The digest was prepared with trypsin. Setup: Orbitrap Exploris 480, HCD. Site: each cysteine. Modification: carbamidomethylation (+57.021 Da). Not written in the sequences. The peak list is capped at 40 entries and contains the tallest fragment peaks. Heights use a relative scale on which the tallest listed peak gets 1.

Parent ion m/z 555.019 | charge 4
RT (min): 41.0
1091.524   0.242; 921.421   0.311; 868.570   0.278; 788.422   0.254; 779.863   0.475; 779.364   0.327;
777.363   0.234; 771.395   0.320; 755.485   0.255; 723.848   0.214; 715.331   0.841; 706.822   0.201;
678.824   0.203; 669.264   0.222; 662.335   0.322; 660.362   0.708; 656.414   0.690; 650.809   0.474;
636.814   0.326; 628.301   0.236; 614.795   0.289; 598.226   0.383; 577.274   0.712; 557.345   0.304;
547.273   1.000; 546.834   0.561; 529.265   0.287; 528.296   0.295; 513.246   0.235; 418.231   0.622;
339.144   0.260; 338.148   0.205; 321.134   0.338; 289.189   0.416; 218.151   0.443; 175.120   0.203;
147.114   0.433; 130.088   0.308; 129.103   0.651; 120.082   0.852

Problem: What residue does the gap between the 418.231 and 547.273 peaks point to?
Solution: The gap is 129.042, which matches glutamate (E), residue mass 129.043.

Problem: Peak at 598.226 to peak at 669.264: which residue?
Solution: The separation is 71.038, consistent with alanine (A) at residue mass 71.037.

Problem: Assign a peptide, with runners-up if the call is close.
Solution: SNHGSDASLRQFEQLEEAAK
Probability: 99%
Not ruled out: nothing close

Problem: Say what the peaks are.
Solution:
147.11 → y1 +K
218.15 → y2 +A
289.19 → y3 +A
418.23 → y4 +E
547.27 → y5 +E
660.36 → y6 +L
788.42 → y7 +Q
339.14 → b3 +SNH
598.23 → b6 +GSD
669.26 → b7 +A
513.25 → b10²⁺ +SLR
577.27 → b11²⁺ +Q
650.81 → b12²⁺ +F
715.33 → b13²⁺ +E
779.36 → b14²⁺ +Q
129.10 → y1-H2O
130.09 → y1-NH3
529.27 → y5-H2O
771.40 → y7-NH3
321.13 → b3-H2O
706.82 → b13-NH3²⁺
120.08 → imm F
779.86 → b14²⁺ iso1

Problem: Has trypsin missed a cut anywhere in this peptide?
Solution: missed=1; after R10.

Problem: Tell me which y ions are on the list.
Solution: y1, y2, y3, y4, y5, y6 and y7.